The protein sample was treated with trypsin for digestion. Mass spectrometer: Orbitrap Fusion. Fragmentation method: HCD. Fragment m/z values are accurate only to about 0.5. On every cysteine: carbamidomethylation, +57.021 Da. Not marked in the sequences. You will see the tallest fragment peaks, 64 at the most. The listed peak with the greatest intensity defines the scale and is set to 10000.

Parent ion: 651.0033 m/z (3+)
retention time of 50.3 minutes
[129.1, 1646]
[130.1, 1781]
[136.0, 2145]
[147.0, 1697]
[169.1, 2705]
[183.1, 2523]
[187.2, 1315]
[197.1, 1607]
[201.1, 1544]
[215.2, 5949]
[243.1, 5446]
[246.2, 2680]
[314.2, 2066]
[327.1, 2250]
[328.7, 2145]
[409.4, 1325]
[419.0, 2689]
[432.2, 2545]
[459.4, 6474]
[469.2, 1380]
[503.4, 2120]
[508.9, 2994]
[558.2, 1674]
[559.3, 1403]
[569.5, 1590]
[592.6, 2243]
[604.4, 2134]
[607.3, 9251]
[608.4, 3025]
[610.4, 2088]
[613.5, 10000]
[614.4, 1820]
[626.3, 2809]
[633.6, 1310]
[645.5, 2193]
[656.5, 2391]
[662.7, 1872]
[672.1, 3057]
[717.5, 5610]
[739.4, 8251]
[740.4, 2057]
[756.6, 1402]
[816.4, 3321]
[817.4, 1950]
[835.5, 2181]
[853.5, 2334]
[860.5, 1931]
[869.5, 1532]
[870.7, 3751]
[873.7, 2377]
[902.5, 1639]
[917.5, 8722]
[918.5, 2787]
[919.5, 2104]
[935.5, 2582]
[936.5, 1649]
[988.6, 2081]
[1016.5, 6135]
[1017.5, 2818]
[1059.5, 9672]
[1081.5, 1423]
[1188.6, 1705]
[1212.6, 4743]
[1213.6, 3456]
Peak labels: 147.0 y1 +K; 246.2 y2 +V; 432.2 y4 +GE; 656.5 y6 +SH; 328.7 y6^2; 816.4 y7 +C; 917.5 y8 +T; 1016.5 y9 +V; 558.2 y10^2 +V; 1212.6 y11 +P; 607.3 y11^2; 756.6 y14^2 +GIE; 835.5 y16^2 +GT; 870.7 y17^2 +A; 613.5 y18^3 +P; 610.4 b7; 739.4 b8 +E; 419.0 b9^2 +P; 935.5 b10 +V; 853.5 b17^2; 129.1 y1-18; 130.1 y1-17; 183.1 a2; 469.2 a6; 459.4 b10-18^2 or y8^2; 508.9 y9^2 or b11-18^2; 740.4 b8 M+1; 817.4 y7 M+1; 918.5 y8 M+1; 936.5 b10 M+1; 1017.5 y9 M+1; 1213.6 y11 M+1
Peptide call: LPAGTGIEPVVTCSHGEVK
Est. probability: 99%
Monoisotopic mass: 1949.9881 Da | Precursor mass error: +0.0 ppm | Explained intensity: 58% | Cleavages seen: 14 of 18 | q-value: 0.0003 | Measured neutral mass: 1949.988 Da